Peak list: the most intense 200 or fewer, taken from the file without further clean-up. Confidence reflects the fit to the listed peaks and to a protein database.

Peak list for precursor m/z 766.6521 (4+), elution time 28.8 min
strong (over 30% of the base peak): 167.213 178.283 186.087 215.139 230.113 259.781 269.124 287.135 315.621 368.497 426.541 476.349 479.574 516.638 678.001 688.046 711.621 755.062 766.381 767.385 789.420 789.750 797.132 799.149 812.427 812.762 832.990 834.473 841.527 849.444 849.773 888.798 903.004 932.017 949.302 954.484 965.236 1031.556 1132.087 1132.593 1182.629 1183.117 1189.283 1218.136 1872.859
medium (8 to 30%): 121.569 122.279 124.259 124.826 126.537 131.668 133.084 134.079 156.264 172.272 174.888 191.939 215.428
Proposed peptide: GQTLTQATSDAQGHVQLENDKNAALLLAR
Certainty: 90%
Chemical formula: C128H215N41O46; Precursor mass error: +1.6 ppm; Cleavages seen: 9 of 28; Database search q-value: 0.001; Residues the ladder does not order: G1-Q2, T5-Q6, S9-G13, V15-K21, N22-R29
Peak identities: b2+ 186.09, b3-H2O+ 269.12, b3+ 287.14, y21+++ 755.06, y23+++ 812.43, y23+++ iso1 812.76, y15++ 834.47, y8+ 841.53, y25+++ 888.80, y16++ 903.00, y21++ 1132.09, y21++ iso1 1132.59, y22++ 1182.63, y23++ 1218.14

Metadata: Sampled organism(s): Escherichia coli. Protease for the digest: trypsin. MS/MS acquired on Orbitrap Fusion Lumos.